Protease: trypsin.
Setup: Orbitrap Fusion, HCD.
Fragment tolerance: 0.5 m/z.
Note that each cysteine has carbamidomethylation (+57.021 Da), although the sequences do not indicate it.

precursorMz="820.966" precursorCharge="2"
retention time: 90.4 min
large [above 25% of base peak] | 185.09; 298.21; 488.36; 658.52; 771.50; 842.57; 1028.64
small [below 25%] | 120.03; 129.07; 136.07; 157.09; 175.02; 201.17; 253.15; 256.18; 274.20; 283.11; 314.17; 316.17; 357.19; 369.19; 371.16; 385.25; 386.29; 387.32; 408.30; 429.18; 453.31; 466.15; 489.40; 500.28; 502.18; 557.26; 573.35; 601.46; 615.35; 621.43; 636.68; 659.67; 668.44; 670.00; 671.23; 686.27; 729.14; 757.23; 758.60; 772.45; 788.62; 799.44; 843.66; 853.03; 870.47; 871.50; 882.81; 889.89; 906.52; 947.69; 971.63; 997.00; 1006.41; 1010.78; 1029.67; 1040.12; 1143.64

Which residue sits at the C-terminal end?
Arginine, i.e. R.

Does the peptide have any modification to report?
No modification to report.

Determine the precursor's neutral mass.
1639.917 Da, i.e. (m/z − 1.00728) × 2.

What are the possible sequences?
  LAIAEDGEAIGITLVR - confident, 99%

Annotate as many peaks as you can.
{"175.02": "y1 +R", "274.20": "y2 +V", "387.32": "y3 +L", "488.36": "y4 +T", "601.46": "y5 +I", "658.52": "y6 +G", "771.50": "y7 +I", "842.57": "y8 +A", "971.63": "y9 +E", "1028.64": "y10 +G", "1143.64": "y11 +D", "729.14": "y14^2 +IAE", "185.09": "b2 +LA", "298.21": "b3 +I", "369.19": "b4 +A", "799.44": "b8", "870.47": "b9 +A", "256.18": "y2-18", "157.09": "y1-18 or a2", "489.40": "y4 iso1", "659.67": "y6 iso1", "772.45": "y7 iso1", "843.66": "y8 iso1", "871.50": "b9 iso1", "1029.67": "y10 iso1"}